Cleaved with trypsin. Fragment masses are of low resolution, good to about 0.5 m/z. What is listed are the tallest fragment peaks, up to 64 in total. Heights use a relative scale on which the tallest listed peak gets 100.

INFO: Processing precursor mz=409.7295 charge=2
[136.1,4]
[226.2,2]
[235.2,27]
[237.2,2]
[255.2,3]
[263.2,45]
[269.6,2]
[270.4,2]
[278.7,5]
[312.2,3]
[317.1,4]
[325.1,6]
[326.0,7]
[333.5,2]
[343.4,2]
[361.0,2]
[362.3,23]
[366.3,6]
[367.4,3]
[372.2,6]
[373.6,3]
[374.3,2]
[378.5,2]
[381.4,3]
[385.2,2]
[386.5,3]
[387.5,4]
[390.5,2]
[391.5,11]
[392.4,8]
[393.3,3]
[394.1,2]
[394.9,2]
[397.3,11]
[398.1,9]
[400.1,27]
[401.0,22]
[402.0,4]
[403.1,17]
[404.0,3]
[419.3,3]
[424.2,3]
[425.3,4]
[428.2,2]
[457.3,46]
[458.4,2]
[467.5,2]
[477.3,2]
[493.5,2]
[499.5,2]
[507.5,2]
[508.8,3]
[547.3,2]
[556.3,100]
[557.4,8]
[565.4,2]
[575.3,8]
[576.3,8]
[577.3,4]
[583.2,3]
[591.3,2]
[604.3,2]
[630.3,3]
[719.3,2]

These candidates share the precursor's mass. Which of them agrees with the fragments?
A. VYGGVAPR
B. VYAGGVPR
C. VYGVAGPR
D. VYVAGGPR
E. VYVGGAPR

E - VYVGGAPR. For the b and y ions, the match counts are 7 for A, 7 for B, 8 for C, 8 for D and 10 for E.

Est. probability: 99%
Fragment annotation: y4 (400.1), y5 (457.3), y6 (556.3), y7 (719.3), b2 (263.2), b3 (362.3), b4 (419.3), b6 (547.3), y2-NH3 (255.2), a2 (235.2), Imm-Y (136.1), y6 iso1 (557.4)